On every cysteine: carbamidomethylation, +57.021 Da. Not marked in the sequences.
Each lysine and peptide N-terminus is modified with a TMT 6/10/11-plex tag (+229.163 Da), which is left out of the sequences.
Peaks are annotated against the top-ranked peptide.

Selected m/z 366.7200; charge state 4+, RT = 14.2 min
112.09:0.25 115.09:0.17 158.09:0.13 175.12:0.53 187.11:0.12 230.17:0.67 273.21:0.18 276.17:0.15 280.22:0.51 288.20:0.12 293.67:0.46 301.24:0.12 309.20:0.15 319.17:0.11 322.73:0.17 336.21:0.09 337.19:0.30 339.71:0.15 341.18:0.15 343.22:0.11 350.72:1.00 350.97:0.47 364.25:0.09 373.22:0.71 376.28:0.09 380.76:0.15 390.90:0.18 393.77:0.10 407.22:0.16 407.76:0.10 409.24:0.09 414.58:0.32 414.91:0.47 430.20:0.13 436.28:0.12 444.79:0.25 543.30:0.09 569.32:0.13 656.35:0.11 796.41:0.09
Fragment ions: 112.09 is imm. R-NH3 | 158.09 is y1-NH3 | 175.12 is y1 | 187.11 is y3 2+ | 230.17 is cleaved tag | 276.17 is y2 | 293.67 is y5 2+ | 322.73 is b2 2+ | 337.19 is y6 2+ | 350.72 is precursor-CH4SO 4+ | 350.97 is precursor-CH4SO 4+ M+1 | 373.22 is y3 | 569.32 is y5-NH3 | 656.35 is y6-NH3
First choice: KGM(ox)SGRPTR
Probability: 0.99
Mods: oxidation on M3
Molecular formula: C55[13C]8H112N18[15N]2O17S
Precursor mass error: +4.4 ppm
Share of listed intensity explained: 55%
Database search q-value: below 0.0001
Protein: Cytosol aminopeptidase (Lap3, Q9CPY7)
Position in protein: 497-505
Species: Mus musculus

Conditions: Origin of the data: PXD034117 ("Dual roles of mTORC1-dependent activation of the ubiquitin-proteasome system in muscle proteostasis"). The sample was prepared from Mus musculus. Sample details: material: skeletal muscle. Proteolytic enzyme: trypsin. The instrument was Q Exactive HF.